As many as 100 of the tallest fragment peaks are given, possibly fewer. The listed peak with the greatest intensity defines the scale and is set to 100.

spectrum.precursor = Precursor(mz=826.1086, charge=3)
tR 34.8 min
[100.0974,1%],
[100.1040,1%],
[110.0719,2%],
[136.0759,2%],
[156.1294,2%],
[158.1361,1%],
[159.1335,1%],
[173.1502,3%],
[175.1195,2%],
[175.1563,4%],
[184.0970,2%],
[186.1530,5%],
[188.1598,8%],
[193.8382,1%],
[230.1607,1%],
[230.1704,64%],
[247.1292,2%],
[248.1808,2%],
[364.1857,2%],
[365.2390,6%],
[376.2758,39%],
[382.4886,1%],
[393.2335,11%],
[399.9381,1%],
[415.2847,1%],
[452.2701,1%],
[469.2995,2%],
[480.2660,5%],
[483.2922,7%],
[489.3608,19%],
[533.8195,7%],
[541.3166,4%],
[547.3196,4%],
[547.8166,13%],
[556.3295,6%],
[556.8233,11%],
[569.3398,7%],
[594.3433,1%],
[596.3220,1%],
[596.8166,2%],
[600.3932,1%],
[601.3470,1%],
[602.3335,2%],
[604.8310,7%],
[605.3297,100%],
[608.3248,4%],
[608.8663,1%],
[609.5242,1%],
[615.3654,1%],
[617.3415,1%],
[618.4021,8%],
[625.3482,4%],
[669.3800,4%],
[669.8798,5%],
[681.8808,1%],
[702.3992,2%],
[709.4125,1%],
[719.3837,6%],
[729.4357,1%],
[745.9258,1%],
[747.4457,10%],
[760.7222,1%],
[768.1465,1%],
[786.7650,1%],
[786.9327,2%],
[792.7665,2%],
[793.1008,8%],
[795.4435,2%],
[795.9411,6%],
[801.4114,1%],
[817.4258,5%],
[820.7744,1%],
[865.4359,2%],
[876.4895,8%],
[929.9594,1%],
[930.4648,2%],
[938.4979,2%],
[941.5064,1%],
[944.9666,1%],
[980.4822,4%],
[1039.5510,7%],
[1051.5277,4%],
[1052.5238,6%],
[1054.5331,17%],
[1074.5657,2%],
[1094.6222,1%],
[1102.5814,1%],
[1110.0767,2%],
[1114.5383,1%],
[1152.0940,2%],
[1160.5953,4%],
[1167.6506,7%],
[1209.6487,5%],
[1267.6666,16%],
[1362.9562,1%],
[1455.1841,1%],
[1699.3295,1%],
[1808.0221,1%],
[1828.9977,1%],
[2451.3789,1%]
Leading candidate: [+229.1629]-YSQK[+229.1629]EDK[+100.0160]YEEEIK[+229.1629]
Reliability: 0.90
Elemental formula: C102[13C]12H177N20[15N]3O37
Calculated monoisotopic mass: 2475.2989 Da
Mass error: +2.0 ppm
Bond coverage: 12 of 12
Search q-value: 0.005
Labelled peaks:
136.0759,Imm-Y
230.1704,tag ion
365.2390,a1
376.2758,y1
393.2335,b1
452.2701,a2
480.2660,b2
483.2922,b4^2
489.3608,y2
547.8166,b5^2
596.3220,b6-H2O^2
596.8166,b6-NH3^2
600.3932,y3-H2O
602.3335,internal K[+229.1629]ED
605.3297,b6^2
608.3248,b3
615.3654,internal QK[+229.1629]E
618.4021,y3
702.3992,internal SQK[+229.1629]E
719.3837,b7^2
729.4357,y4-H2O
747.4457,y4
865.4359,b9^2
876.4895,y5
929.9594,b10^2
930.4648,b10^2 iso1
1039.5510,y6
1094.6222,b5
1209.6487,b6
1267.6666,y7

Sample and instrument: Taxonomy: Mus musculus. Recorded for this sample: strain: C57BL/6 background; material: tibialis anterior muscle; health: mixed: healthy and Duchenne muscular dystrophy models; time: 80 weeks of age; multiplexed genotypes: wild type, mdx, mdx52 (3 mice each); fraction: IEF fraction 30. For digestion, trypsin was used. Instrument: Q Exactive, HCD.